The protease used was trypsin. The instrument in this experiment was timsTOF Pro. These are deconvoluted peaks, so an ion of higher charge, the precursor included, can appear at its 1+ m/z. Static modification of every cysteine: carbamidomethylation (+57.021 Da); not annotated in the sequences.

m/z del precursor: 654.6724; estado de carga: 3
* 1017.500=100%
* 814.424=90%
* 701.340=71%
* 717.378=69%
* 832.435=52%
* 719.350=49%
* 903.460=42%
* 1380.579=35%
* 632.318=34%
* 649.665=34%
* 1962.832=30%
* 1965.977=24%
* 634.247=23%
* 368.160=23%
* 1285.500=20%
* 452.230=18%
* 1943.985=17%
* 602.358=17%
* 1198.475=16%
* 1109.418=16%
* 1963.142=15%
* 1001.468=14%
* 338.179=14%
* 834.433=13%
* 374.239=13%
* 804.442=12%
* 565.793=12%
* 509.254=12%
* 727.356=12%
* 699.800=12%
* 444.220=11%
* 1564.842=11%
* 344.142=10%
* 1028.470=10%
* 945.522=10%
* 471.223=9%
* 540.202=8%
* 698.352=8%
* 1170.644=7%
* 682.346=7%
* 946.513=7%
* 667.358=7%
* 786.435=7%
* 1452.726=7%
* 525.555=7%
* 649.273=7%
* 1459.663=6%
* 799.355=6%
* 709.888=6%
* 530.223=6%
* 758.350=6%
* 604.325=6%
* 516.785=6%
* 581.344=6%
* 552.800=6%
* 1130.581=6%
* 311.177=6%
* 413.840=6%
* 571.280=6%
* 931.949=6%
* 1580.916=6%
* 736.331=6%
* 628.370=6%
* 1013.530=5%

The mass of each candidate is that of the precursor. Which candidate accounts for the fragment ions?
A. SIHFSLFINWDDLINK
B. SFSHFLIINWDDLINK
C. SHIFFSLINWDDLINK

C, SHIFFSLINWDDLINK.

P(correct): 99%
Peak assignments:
y3 374.239
y5 602.358
y6 717.378
y7 903.460
y7(2+) 452.230
y8 1017.500
y8(2+) 509.254
y9 1130.581
y9(2+) 565.793
b3 338.179
b5 632.318
b6 719.350
b7 832.435
b8 945.522
b6-H2O 701.340
b7-H2O 814.424
a5 604.325
a7 804.442
int. DDL 344.142
int. WDDL 530.223